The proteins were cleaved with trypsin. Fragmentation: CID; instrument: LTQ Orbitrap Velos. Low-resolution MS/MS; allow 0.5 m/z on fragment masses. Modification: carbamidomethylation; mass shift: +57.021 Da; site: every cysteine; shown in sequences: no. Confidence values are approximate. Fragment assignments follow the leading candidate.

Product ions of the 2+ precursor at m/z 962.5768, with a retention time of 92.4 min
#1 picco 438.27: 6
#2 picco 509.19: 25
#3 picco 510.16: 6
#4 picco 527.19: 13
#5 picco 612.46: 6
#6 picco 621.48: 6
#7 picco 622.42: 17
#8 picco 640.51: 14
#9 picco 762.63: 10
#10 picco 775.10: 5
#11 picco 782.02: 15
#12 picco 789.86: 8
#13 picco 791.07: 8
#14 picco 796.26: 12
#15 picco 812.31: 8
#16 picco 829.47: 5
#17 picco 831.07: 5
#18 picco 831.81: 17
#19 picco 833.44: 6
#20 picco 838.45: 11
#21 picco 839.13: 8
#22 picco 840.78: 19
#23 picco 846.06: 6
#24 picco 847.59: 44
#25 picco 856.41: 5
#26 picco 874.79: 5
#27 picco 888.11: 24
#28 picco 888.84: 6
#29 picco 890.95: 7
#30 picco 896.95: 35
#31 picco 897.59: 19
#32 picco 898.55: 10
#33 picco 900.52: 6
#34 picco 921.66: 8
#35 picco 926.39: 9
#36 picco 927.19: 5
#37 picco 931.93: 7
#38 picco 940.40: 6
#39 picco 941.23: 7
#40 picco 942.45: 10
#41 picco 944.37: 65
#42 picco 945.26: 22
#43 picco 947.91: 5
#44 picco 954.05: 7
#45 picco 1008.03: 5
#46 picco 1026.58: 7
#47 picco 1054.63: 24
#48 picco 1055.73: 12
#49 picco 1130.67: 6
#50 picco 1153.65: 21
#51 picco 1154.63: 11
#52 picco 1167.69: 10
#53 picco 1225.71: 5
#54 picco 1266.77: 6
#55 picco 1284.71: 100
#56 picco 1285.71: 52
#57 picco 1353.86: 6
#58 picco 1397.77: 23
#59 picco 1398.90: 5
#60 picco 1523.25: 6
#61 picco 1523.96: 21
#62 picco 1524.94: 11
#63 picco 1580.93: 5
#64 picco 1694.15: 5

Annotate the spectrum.
509.19: b6-H2O, 510.16: b6-H2O isotope, 527.19: b6, 612.46: a7, 622.42: b7-H2O, 640.51: b7, 762.63: b17++, 838.45: b9, 847.59: b19++, 896.95: b20++, 898.55: y10, 1026.58: b11, 1154.63: b13, 1225.71: b14, 1266.77: y14-H2O, 1284.71: y14, 1285.71: y14 isotope, 1353.86: b15, 1397.77: y15, 1398.90: y15 isotope, 1523.96: b17, 1524.94: b17 isotope

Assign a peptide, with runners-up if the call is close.
  AAALSIIPTSTGAAKAVGLVL	0.99

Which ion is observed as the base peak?
That peak, m/z 1284.71, is y14: the last 14 residues (PTSTGAAKAVGLVL), charge 1+.

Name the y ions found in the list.
y10, y14 and y15.

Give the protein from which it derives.
Glyceraldehyde-3-phosphate dehydrogenase (gap, P46795), residues 201 to 221.

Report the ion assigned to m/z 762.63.
m/z 762.63: b17++, the first 17 residues (AAALSIIPTSTGAAKAV), charge 2+.